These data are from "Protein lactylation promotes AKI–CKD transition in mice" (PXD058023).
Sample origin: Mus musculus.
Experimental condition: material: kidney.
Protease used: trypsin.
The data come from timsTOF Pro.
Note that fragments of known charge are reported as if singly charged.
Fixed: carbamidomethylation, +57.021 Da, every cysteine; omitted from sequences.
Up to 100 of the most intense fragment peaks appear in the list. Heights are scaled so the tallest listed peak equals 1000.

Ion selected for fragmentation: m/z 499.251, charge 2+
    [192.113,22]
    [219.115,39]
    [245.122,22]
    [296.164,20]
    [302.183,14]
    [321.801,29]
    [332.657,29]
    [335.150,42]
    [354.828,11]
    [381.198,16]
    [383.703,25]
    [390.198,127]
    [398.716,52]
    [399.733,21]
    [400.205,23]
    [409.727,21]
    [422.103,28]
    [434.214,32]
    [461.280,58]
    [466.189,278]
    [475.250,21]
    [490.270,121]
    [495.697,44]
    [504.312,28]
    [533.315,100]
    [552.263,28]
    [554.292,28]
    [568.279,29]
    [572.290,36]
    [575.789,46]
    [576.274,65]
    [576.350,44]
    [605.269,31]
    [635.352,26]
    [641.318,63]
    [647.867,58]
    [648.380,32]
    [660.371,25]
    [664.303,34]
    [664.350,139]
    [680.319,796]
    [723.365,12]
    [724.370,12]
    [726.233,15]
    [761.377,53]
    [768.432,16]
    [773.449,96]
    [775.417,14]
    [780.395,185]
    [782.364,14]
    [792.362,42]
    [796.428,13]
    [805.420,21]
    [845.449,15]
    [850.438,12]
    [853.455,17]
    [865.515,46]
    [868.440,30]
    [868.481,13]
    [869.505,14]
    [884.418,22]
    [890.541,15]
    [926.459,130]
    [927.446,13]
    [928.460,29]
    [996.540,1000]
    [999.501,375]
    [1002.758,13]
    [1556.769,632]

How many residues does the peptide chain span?
7 residues long.

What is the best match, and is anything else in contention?
AFVK(+86.04)MCR
P(correct): 0.90

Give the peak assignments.
680.319 (y4) | 466.189 (y3) | 926.459 (y6) | 390.198 (y5^2) | 335.150 (y2) | 219.115 (b2)